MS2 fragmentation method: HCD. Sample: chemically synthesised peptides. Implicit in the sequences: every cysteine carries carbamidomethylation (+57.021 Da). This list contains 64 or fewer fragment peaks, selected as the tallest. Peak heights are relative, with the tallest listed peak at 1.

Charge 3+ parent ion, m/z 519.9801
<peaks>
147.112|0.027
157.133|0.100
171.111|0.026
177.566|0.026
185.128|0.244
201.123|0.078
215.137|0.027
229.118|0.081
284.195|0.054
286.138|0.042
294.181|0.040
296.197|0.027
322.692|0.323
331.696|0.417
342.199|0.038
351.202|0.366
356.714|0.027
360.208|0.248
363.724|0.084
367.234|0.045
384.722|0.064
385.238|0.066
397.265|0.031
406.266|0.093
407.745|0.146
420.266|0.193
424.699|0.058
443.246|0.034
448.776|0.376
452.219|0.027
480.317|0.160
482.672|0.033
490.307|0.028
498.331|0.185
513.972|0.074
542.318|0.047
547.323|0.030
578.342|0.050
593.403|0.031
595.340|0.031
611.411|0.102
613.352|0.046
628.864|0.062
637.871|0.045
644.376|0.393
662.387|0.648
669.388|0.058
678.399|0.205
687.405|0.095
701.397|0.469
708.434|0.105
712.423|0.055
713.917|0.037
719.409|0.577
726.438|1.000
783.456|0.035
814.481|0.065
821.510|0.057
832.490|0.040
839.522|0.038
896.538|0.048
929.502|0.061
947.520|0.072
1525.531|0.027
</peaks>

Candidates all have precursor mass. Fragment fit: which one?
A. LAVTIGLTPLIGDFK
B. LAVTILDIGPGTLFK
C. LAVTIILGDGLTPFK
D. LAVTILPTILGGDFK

The answer is B.

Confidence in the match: 0.99
Peak annotations:
| m/z | ion |
|---|---|
| 147.112 | y1 |
| 157.133 | a2 |
| 171.111 | int. AV |
| 185.128 | b2 |
| 201.123 | int. VT |
| 215.137 | int. TI |
| 229.118 | int. LD |
| 284.195 | b3 |
| 286.138 | int. DIG |
| 294.181 | y2 |
| 322.692 | y6-H2O 2+ |
| 331.696 | y6 2+ |
| 351.202 | y7-H2O 2+ |
| 360.208 | y7 2+ |
| 367.234 | b4-H2O |
| 385.238 | b4 |
| 407.745 | y8-H2O 2+ |
| 443.246 | int. TILD |
| 480.317 | b5-H2O |
| 490.307 | y4-H2O |
| 498.331 | b5 |
| 513.972 | prec-H2O 3+ |
| 547.323 | y5-H2O |
| 578.342 | y11-H2O 2+ |
| 593.403 | b6-H2O |
| 611.411 | b6 |
| 628.864 | y12-H2O 2+ |
| 637.871 | y12 2+ |
| 644.376 | y6-H2O |
| 662.387 | y6 |
| 678.399 | y13-H2O 2+ |
| 687.405 | y13 2+ |
| 701.397 | y7-H2O |
| 708.434 | b7-H2O |
| 713.917 | y14-H2O 2+ |
| 719.409 | y7 |
| 726.438 | b7 |
| 814.481 | y8-H2O |
| 821.510 | b8-H2O |
| 832.490 | y8 |
| 839.522 | b8 |
| 896.538 | b9 |
| 929.502 | y9-H2O |
| 947.520 | y9 |